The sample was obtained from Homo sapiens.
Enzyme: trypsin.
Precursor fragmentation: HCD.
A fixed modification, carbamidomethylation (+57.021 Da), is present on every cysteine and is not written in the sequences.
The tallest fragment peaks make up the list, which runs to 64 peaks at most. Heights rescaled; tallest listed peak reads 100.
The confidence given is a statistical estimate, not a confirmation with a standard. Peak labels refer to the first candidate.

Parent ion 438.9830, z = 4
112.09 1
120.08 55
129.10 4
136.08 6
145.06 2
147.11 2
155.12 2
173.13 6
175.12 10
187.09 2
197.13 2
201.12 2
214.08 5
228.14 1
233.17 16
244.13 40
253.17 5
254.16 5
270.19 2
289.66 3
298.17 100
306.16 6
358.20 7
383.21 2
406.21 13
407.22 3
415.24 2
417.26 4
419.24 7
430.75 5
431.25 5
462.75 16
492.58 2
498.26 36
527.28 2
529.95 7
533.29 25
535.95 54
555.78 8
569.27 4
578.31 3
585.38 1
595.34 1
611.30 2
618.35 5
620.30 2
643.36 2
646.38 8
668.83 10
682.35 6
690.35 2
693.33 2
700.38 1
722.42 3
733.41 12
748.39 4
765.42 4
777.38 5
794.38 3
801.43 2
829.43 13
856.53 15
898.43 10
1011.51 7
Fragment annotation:
  175.12 y1
  595.34 y4
  298.17 y4(2+)
  406.21 y6(2+)
  462.75 y7(2+)
  527.28 y8(2+)
  555.78 y9(2+)
  620.30 y10(2+)
  668.83 y11(2+)
  498.26 y12(3+)
  535.95 y13(3+)
  417.26 b3
  643.36 b5
  700.38 b6
  829.43 b7
  415.24 y3-17
  578.31 y4-17
  289.66 y4-17(2+)
  693.33 y5-17
  794.38 y6-17
  611.30 y10-18(2+)
  233.17 a2
  801.43 a7
  254.16 internal RP
  270.19 internal IR
  383.21 internal RPE
  112.09 imm. R-17
  120.08 imm. F
  136.08 imm. Y
Suggested sequence: FIRPEGEITDYRTR
Estimated confidence: 0.99
Theoretical neutral mass: 1751.8955 Da | Bond coverage: 10 of 13 | From protein: Interferon-stimulated gene 20 kDa protein (ISG20, Q96AZ6) | Protein positions: 42-55 | Protein's organism: Homo sapiens | Measured neutral mass: 1751.903 Da | Stretches of unproven order: T9-D10, Y11-T13